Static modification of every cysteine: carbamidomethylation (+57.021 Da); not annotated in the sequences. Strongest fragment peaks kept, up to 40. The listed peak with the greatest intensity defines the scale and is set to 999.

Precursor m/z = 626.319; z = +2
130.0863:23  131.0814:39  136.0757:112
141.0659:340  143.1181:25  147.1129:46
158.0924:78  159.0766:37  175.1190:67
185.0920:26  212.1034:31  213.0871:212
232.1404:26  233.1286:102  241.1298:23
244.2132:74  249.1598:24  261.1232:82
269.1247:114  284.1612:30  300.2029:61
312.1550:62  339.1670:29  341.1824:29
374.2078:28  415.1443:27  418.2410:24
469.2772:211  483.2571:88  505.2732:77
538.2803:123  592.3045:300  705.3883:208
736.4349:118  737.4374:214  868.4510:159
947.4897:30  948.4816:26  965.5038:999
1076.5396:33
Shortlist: {"GTQPYLSSSVGR": "secure"}
Mods: none; Molecular formula: C53H86N16O19; Explained intensity: 71%; Backbone bonds with an ion: 9 of 11; Order not shown by the fragments: G1-T2, S9-V10
Fragment annotation:
130.0863:23 [n/a]  131.0814:39 [a2]  136.0757:112 [Imm-Y]
141.0659:340 [b2-H2O]  143.1181:25 [n/a]  147.1129:46 [n/a]
158.0924:78 [y1-NH3]  159.0766:37 [b2]  175.1190:67 [y1]
185.0920:26 [n/a]  212.1034:31 [n/a]  213.0871:212 [n/a]
232.1404:26 [y2]  233.1286:102 [int(PY-CO)]  241.1298:23 [n/a]
244.2132:74 [n/a]  249.1598:24 [n/a]  261.1232:82 [int(PY)]
269.1247:114 [b3-H2O]  284.1612:30 [n/a]  300.2029:61 [n/a]
312.1550:62 [n/a]  339.1670:29 [n/a]  341.1824:29 [n/a]
374.2078:28 [int(PYL)]  415.1443:27 [n/a]  418.2410:24 [y4]
469.2772:211 [n/a]  483.2571:88 [y9++]  505.2732:77 [y5]
538.2803:123 [y10-H2O++]  592.3045:300 [y6]  705.3883:208 [y7]
736.4349:118 [n/a]  737.4374:214 [n/a]  868.4510:159 [y8]
947.4897:30 [y9-H2O]  948.4816:26 [y9-NH3]  965.5038:999 [y9]
1076.5396:33 [y10-NH3]

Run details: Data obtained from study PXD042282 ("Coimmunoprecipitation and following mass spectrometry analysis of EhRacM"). Sample source (organism): Entamoeba histolytica HM-1:IMSS. The sample: strain: HM-1:IMSS; material: trophozoites; genotype: HA-EhRacM overexpression; treatment: DSP crosslinking; medium: BIS medium; extract: anti-HA co-immunoprecipitation eluate. Digestion: trypsin. Source instrument: Orbitrap Fusion Lumos.